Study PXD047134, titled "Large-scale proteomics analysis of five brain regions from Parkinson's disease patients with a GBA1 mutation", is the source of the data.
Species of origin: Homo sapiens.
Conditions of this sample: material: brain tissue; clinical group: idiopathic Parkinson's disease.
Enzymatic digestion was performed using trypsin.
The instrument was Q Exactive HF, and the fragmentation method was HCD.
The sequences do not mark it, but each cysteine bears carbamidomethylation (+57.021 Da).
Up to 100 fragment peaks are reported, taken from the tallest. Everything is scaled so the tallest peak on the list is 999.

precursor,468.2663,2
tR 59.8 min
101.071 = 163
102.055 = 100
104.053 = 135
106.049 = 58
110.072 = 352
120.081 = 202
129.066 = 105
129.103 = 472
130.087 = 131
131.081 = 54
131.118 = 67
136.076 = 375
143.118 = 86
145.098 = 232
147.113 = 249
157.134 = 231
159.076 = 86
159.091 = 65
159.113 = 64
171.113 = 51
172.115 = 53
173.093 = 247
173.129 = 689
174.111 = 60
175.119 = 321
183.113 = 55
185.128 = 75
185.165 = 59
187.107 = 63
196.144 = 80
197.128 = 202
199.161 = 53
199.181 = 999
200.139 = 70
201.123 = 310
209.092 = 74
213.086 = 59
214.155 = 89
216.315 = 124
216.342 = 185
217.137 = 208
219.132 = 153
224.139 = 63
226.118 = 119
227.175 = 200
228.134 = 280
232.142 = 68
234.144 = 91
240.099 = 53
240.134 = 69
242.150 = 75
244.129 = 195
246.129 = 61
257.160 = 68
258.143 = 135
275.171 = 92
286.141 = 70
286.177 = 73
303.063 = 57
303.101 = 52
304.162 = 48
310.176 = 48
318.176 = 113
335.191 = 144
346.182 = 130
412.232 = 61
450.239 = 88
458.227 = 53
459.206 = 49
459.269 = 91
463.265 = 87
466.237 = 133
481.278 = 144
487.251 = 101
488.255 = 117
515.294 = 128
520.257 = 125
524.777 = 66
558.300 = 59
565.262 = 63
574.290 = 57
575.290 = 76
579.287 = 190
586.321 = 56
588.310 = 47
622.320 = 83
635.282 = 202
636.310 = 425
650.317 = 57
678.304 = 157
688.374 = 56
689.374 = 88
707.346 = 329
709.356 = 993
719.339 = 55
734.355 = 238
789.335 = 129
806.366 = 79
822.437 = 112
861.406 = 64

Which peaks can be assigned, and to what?
147.113 y1 | 234.144 y2 | 335.191 y3 | 466.237 y4 | 622.320 y6 | 709.356 y7 | 822.437 y8 | 227.175 b2 | 129.103 y1-H2O | 130.087 y1-NH3 | 346.182 y7-H2O²⁺ | 199.181 a2 | 226.118 int(SGV-H2O) | 240.134 int(ISG-H2O) | 244.129 int(SGV) | 258.143 int(ISG) | 104.053 M immonium

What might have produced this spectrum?
LISGVMTSK, probability 0.99